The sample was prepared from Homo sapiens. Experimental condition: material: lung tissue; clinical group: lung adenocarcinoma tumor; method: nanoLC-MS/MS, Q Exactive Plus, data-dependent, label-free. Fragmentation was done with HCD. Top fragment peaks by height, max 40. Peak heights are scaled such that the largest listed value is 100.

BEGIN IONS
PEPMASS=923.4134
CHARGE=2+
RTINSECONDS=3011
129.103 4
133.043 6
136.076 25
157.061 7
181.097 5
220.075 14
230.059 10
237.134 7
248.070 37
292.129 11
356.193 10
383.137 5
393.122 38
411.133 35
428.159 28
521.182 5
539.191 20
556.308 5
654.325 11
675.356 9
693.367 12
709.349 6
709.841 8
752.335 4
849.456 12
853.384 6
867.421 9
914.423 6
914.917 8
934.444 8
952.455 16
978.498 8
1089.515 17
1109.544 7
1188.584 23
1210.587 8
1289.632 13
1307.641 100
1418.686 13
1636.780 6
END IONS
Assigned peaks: 133.043 = a1, 136.076 = immonium Y, 220.075 = a2, 230.059 = b2-18, 237.134 = internal VH, 248.070 = b2, 292.129 = internal YQ, 356.193 = y3, 383.137 = a3, 393.122 = b3-18, 411.133 = b3, 521.182 = b4-18, 539.191 = b4, 556.308 = y5, 654.325 = y12^2+, 675.356 = y6-18, 693.367 = y6, 709.349 = y13-18^2+, 709.841 = y13-17^2+, 849.456 = y8, 978.498 = y9, 1109.544 = y10, 1210.587 = y11, 1289.632 = y12-18, 1307.641 = y12
Possible sequences:
1. C(cam)SYQPTMEGVHTVHVT (99%)
Matched intensity: 72%; Source protein: Filamin-A (FLNA, P21333); Protein positions: 444-459; Observed mass: 1844.812 Da